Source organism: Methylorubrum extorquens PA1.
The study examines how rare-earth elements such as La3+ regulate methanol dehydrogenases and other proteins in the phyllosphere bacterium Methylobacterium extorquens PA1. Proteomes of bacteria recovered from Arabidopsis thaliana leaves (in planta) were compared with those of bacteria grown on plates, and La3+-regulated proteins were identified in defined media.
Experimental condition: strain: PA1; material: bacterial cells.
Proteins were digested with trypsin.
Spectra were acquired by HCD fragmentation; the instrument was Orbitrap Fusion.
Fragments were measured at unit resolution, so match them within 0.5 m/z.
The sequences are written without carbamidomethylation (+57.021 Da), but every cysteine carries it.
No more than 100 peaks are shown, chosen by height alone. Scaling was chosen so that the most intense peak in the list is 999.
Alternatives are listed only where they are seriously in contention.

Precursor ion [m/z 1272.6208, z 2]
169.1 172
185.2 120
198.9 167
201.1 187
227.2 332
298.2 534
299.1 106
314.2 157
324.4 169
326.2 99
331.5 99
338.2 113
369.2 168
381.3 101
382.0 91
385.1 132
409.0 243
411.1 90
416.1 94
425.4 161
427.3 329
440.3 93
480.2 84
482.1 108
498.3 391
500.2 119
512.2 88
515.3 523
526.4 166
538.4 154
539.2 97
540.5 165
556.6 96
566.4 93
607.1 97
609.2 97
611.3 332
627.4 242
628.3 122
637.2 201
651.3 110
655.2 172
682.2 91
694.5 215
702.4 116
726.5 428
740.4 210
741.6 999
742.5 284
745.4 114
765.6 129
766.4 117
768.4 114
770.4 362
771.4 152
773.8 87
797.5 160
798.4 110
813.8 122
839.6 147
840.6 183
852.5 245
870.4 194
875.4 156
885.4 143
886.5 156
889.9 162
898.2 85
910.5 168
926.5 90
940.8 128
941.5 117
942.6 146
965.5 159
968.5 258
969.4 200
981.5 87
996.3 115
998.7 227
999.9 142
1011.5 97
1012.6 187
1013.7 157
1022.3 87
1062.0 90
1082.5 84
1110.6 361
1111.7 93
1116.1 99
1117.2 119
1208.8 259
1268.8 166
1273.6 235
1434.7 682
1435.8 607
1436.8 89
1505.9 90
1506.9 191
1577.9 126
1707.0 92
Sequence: IAEPEAEVEAAPEPVAAEPEPAAEK [very strong]
Formula: C111H174N26O42
Calculated monoisotopic mass: 2543.2279 Da
Mass error: -0.3 ppm
Matched intensity: 35%
Bond coverage: 14 of 24
Species: Methylorubrum extorquens
Assignments:
| m/z | ion |
|---|---|
| 185.2 | b2 |
| 314.2 | b3 |
| 411.1 | b4 |
| 498.3 | y5-NH3 |
| 515.3 | y5 |
| 611.3 | b6 |
| 740.4 | b7 |
| 741.6 | y7 |
| 742.5 | y7 iso1 |
| 839.6 | b8 |
| 870.4 | y8 |
| 941.5 | y9 |
| 968.5 | b9 |
| 969.4 | b9 iso1 |
| 1011.5 | a10 |
| 1012.6 | y10 |
| 1082.5 | a11 |
| 1110.6 | b11 |
| 1116.1 | y22(2+) |
| 1208.8 | y12 |
| 1434.7 | y14 |
| 1435.8 | y14 iso1 |